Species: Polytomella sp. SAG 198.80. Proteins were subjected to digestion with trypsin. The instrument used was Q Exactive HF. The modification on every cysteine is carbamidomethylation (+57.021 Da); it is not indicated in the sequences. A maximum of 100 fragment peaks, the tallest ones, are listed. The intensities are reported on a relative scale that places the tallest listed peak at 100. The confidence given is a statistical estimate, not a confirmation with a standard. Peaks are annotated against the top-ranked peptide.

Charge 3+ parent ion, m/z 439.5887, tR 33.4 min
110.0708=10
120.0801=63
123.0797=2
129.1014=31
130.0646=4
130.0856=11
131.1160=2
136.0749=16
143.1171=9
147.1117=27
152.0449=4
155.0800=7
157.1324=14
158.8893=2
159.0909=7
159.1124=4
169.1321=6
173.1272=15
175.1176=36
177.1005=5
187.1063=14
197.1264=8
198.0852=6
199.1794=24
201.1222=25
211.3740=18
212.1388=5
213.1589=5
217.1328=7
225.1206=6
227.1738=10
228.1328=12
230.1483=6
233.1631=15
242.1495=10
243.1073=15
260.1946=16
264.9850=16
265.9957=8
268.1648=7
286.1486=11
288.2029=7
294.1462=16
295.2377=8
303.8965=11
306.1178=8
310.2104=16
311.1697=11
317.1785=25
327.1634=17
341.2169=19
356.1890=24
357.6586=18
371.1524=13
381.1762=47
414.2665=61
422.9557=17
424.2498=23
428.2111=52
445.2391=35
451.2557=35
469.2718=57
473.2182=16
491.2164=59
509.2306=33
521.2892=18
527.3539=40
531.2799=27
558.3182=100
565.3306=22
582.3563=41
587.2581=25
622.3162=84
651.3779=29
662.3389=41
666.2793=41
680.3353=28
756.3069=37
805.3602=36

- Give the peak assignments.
  y1-H2O = 129.1014; y1-NH3 = 130.0856; y1 = 147.1117; a2 = 199.1794; b2 = 227.1738; y2-CH4SO = 230.1483; y2 = 294.1462; y3-CH4SO = 317.1785; int NLL = 341.2169; int LQN = 356.1890; y3 = 381.1762; y4-CH4SO = 445.2391; b4 = 469.2718; y4 = 509.2306; y5-CH4SO = 558.3182; b5-NH3 = 565.3306; b5 = 582.3563; y5 = 622.3162

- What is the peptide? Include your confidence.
  #1 LLQNLLIQSM(+15.99)K, probability 0.99